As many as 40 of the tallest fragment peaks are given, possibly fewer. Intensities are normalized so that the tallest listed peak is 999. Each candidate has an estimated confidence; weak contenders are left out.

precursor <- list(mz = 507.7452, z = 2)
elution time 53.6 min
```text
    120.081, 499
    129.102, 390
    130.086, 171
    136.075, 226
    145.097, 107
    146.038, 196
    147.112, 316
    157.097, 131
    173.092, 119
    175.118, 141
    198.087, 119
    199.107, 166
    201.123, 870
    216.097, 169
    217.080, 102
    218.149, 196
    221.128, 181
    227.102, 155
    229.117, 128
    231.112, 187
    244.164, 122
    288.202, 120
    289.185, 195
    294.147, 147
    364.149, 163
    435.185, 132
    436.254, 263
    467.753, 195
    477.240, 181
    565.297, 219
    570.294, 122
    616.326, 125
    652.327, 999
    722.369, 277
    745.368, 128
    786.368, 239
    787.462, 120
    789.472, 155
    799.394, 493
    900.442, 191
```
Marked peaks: y1 at 147.112, y2 at 218.149, y3 at 289.185, y4 at 436.254, y5 at 565.297, y6 at 652.327, y7 at 799.394, y8 at 900.442, b2 at 216.097, y1-H2O at 129.102, y1-NH3 at 130.086, y2-NH3 at 201.123, b2-H2O at 198.087, internal SE at 217.080, internal FSE at 364.149, internal SEFA at 435.185, imm. F at 120.081
Ranked matches:
- [Carbamyl]-ATFSEFAAK (99%)
Modified residues: carbamylation on the N-terminus
Molecular formula: C46H67N11O15
Theoretical neutral mass: 1013.4818 Da
Mass error: -5.9 ppm
Share of listed intensity explained: 60%
Backbone bonds with an ion: 8 of 8
Observed mass: 1013.476 Da

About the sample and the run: The sample is from Homo sapiens. HEK293 protein digest; peptides focused on 7 cm IPG strips (pH 3-10 linear or other gradients), strips cut into pieces, peptides eluted and analysed by LC-MS/MS on a Q Exactive. Experimental condition: run type: fraction series; strain: HEK293; material: cells; dose: 1 mg peptide; fraction: 01. Cleaved with trypsin. Fragmentation type: HCD.